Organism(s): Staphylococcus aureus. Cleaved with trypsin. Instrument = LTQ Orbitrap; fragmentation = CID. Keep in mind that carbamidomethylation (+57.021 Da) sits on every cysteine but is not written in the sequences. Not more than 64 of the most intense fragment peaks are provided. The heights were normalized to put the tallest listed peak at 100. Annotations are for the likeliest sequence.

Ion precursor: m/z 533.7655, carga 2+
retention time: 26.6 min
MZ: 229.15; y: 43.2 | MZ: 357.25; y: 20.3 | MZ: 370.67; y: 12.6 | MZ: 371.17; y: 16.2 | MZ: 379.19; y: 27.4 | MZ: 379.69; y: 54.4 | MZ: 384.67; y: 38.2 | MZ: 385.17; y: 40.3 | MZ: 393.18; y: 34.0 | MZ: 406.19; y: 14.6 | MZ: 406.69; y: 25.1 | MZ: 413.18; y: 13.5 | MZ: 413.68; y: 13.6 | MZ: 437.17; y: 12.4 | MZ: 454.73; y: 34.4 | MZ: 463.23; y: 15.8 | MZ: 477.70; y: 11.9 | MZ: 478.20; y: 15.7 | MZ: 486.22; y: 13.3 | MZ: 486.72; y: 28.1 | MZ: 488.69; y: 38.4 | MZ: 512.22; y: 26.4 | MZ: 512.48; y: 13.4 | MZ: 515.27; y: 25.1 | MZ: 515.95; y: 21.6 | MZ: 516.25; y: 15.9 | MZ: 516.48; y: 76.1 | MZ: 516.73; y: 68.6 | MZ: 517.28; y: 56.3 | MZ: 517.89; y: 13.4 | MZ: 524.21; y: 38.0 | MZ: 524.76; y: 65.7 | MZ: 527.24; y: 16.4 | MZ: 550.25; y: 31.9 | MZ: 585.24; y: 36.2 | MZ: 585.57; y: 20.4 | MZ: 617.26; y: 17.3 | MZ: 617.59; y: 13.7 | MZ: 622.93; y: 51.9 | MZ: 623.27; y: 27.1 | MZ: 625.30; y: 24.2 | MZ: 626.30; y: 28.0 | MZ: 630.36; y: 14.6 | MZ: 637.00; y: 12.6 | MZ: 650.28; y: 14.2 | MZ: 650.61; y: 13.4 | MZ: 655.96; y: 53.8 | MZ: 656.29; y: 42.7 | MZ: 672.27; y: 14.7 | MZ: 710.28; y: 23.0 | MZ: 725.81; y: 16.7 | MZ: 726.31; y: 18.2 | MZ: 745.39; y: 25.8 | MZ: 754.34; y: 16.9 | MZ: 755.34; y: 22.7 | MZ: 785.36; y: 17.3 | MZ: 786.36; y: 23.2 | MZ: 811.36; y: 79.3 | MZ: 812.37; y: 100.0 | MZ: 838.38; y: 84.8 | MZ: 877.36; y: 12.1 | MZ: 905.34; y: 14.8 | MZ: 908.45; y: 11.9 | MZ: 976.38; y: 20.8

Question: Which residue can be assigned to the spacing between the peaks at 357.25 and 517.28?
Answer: The residue matching the gap of 160.03 is cysteine (C) with carbamidomethylation, residue mass 160.03.

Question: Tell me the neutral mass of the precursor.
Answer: It is 1065.516 Da, since (m/z − 1.00728) × 2 gives that value.

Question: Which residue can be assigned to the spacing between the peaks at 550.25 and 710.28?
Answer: With a residue mass of 160.03, cysteine (C) with carbamidomethylation matches the gap of 160.03.

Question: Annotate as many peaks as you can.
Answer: 838.38 = b(7), 524.76 = prec-H2O 2+, 517.28 = y(4), 229.15 = y(2), 454.73 = y(7) 2+, 550.25 = b(5), 745.39 = y(6), 710.28 = b(6), 357.25 = y(3), 630.36 = y(5), 437.17 = b(4), 908.45 = y(7)

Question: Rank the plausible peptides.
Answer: GTYDICKPL
P(correct): 99%

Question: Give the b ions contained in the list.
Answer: b4, b5, b6 and b7.

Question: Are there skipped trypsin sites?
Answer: No missed cleavages.